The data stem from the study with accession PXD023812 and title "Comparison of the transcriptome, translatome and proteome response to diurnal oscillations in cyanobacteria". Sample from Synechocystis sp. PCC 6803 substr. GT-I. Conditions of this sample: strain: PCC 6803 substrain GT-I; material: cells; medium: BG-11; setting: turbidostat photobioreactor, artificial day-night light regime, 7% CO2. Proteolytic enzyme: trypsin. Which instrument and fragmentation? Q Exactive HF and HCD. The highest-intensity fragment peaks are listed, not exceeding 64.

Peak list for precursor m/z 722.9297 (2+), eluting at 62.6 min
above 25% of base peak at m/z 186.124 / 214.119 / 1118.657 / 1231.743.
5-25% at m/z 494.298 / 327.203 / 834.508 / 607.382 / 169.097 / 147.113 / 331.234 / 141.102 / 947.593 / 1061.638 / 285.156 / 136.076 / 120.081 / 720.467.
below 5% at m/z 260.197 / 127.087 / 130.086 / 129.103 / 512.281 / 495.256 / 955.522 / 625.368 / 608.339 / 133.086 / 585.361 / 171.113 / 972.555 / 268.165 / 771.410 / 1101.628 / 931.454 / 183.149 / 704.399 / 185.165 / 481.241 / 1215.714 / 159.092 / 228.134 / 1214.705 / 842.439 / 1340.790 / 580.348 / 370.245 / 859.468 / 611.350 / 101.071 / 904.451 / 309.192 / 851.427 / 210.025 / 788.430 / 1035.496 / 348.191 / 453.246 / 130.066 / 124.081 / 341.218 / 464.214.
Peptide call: NVLGNLNLLYALK (99%)
Calculated monoisotopic mass: 1443.8449 Da; Mass error: -0.1 ppm; Bond coverage: 11 of 12; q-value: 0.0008; Protein match: Sulfolipid biosynthesis protein SqdB (sqdB, P73128); Location: 119-131; Taxon: Synechocystis sp.
Peaks accounted for: 129.103 [y1-H2O], 130.086 [y1-NH3], 136.076 [imm(Y)], 147.113 [y1], 171.113 [LG internal], 186.124 [a2], 214.119 [b2], 228.134 [NL internal], 260.197 [y2], 285.156 [LGN internal], 309.192 [b3-H2O], 327.203 [b3], 331.234 [y3], 341.218 [LNL internal], 348.191 [LYA internal], 481.241 [b5-NH3], 494.298 [y4], 607.382 [y5], 611.350 [b6], 720.467 [y6], 834.508 [y7], 947.593 [y8], 1061.638 [y9], 1101.628 [y10-NH3], 1118.657 [y10], 1214.705 [y11-NH3], 1215.714 [y11-NH3 iso1], 1231.743 [y11]